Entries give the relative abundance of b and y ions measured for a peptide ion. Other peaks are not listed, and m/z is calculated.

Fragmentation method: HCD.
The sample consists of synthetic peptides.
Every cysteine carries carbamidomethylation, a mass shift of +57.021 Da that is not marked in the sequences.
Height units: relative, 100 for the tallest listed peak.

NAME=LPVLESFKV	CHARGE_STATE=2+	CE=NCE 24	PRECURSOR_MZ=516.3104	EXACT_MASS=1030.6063
mz=118.086 h=5 ann=y1
mz=211.144 h=16 ann=b2
mz=246.181 h=3 ann=y2
mz=310.213 h=11 ann=b3
mz=393.250 h=1 ann=y3
mz=411.242 h=4 ann=y7^2
mz=423.297 h=4 ann=b4
mz=457.771 h=6 ann=b8^2
mz=459.768 h=100 ann=y8^2
mz=480.282 h=5 ann=y4
mz=552.339 h=4 ann=b5
mz=609.324 h=11 ann=y5
mz=639.371 h=2 ann=b6
mz=722.408 h=22 ann=y6
mz=786.440 h=6 ann=b7
mz=821.477 h=29 ann=y7
mz=914.535 h=7 ann=b8
mz=918.529 h=23 ann=y8

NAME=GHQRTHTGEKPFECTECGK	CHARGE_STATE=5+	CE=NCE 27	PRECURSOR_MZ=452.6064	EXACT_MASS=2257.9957
mz=147.113 h=10 ann=y1
mz=182.586 h=5 ann=y3^2
mz=195.088 h=8 ann=b2
mz=204.134 h=28 ann=y2
mz=359.181 h=8 ann=b6^2
mz=364.165 h=100 ann=y3
mz=378.192 h=6 ann=b10^3
mz=409.704 h=3 ann=b7^2
mz=410.543 h=3 ann=b11^3
mz=438.215 h=8 ann=b8^2
mz=459.565 h=9 ann=b12^3
mz=493.208 h=35 ann=y4
mz=502.580 h=49 ann=b13^3
mz=502.736 h=12 ann=b9^2
mz=555.923 h=38 ann=b14^3
mz=566.784 h=5 ann=b10^2
mz=589.606 h=22 ann=b15^3
mz=594.255 h=18 ann=y5
mz=594.259 h=18 ann=y15^3
mz=628.276 h=6 ann=y10^2
mz=632.620 h=6 ann=b16^3
mz=753.366 h=6 ann=b13^2
mz=754.286 h=4 ann=y6

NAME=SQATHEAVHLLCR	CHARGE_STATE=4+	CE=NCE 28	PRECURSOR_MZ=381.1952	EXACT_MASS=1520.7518
mz=175.119 h=16 ann=y1
mz=216.098 h=17 ann=b2
mz=281.163 h=12 ann=y4^2
mz=335.150 h=30 ann=y2
mz=349.692 h=45 ann=y5^2
mz=378.866 h=89 ann=y9^3
mz=399.226 h=7 ann=y6^2
mz=412.549 h=47 ann=y10^3
mz=434.745 h=10 ann=y7^2
mz=436.228 h=100 ann=y11^3
mz=448.234 h=81 ann=y3
mz=478.914 h=11 ann=y12^3
mz=499.266 h=33 ann=y8^2
mz=561.318 h=67 ann=y4
mz=567.795 h=41 ann=y9^2
mz=618.319 h=12 ann=y10^2
mz=698.377 h=16 ann=y5